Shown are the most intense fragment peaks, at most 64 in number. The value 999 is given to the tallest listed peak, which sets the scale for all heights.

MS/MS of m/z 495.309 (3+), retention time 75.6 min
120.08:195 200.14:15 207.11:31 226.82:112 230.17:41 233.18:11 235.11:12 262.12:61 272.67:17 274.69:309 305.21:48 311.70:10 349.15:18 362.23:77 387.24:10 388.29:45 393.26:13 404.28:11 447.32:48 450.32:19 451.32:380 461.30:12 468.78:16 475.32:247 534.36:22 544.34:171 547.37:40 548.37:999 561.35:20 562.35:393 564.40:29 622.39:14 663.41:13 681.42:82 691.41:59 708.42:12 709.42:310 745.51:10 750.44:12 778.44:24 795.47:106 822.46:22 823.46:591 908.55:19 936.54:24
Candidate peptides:
1) [TMTpro]-GISFNIPK[TMTpro]: 0.50
2) [TMTpro]-GISFNLPK[TMTpro]: 0.50
The sequence fits with Ile and with Leu.
Measured neutral mass: 1482.905 Da
Fragment ions, assuming the first:
* 120.08 = imm F
* 207.11 = internal-SF-CO
* 235.11 = internal-SF
* 262.12 = internal-FN
* 274.69 = y2^2
* 305.21 = cleaved tag
* 349.15 = internal-SFN
* 362.23 = b1
* 447.32 = a2
* 451.32 = y1
* 475.32 = b2
* 534.36 = a3
* 544.34 = b3-H2O
* 548.37 = y2
* 562.35 = b3
* 681.42 = a4
* 691.41 = b4-H2O
* 709.42 = b4
* 795.47 = a5
* 823.46 = b5
* 908.55 = a6
* 936.54 = b6

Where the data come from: The biological material was derived from Bdellovibrio bacteriovorus HD100. The sample: strain: HD100 and K-12 MG1655; material: cell pellet; genotype: wild type; medium: Ca/HEPES buffer. Peptides were produced with trypsin as the protease. The data come from Orbitrap Fusion Lumos.